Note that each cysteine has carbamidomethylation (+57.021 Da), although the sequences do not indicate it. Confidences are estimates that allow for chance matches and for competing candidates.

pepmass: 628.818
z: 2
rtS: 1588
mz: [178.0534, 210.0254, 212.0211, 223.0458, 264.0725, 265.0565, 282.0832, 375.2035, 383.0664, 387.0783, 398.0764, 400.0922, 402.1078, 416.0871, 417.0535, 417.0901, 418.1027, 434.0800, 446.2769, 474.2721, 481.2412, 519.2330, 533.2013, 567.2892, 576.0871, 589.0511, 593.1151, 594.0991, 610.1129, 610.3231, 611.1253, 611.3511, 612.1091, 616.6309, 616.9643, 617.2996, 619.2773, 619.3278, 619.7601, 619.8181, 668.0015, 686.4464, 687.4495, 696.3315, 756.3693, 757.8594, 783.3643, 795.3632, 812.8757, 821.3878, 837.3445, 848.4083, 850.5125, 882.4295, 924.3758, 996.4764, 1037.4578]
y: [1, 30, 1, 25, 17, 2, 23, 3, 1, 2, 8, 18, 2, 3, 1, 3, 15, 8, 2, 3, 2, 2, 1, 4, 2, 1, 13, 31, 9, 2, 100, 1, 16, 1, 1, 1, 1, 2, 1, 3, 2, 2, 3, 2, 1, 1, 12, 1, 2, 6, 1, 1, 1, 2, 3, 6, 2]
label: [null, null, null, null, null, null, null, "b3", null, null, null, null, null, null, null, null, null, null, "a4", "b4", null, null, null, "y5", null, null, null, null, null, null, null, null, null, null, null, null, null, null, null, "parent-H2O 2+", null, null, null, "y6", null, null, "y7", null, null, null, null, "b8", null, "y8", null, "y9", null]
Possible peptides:
  FLNVSEGTAYR [highly likely]
Molecular formula: C56H85N15O18; Theoretical neutral mass: 1255.6197 Da; Intensity explained: 9%; Bond coverage: 6 of 10; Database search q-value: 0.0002; Measured neutral mass: 1255.621 Da

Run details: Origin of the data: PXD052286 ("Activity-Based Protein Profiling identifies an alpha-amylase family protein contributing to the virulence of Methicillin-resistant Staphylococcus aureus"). Biological source: Staphylococcus aureus. Recorded for this sample: strain: USA300 JE2; material: cells; medium: tryptic soy agar with 100 mM MgCl2; time: 24 h growth; extract: streptavidin enrichment of probe-labelled proteins. Digest: trypsin. How were the spectra acquired? On LTQ Orbitrap, using CID.